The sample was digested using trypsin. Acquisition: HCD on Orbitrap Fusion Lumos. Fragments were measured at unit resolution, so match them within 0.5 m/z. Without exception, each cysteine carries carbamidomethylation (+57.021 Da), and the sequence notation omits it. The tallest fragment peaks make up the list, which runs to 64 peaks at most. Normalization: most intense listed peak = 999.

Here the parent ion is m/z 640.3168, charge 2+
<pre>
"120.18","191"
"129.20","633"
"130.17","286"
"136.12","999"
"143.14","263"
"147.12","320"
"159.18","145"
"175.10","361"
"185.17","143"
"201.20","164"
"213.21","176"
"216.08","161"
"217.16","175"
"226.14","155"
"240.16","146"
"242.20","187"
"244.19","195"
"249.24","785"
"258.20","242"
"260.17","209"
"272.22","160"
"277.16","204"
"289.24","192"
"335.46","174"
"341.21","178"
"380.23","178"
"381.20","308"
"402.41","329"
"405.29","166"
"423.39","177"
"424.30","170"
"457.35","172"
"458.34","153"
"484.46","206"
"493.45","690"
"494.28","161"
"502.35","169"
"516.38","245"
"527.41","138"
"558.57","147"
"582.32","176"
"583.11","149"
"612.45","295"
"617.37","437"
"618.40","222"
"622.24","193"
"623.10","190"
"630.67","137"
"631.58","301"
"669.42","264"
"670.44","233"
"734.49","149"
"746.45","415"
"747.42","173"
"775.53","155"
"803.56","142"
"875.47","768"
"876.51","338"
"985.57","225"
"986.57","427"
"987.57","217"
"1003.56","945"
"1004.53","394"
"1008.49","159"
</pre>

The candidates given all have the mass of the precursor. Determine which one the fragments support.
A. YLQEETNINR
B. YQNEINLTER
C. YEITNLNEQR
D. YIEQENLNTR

Final answer: A, YLQEETNINR. Per candidate, the matched b and y ions number 12 for A, 5 for B, 5 for C and 8 for D.

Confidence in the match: secure, 99%
Assignments: [(175.10, "y_1"), (289.24, "y_2"), (402.41, "y_3"), (516.38, "y_4"), (617.37, "y_5"), (746.45, "y_6"), (875.47, "y_7"), (1003.56, "y_8"), (502.35, "y_8++"), (277.16, "b_2"), (405.29, "b_3"), (272.22, "y_2-NH3"), (985.57, "y_8-H2O"), (249.24, "a_2"), (631.58, "precursor-H2O++"), (618.40, "y_5 13C"), (876.51, "y_7 13C"), (1004.53, "y_8 13C")]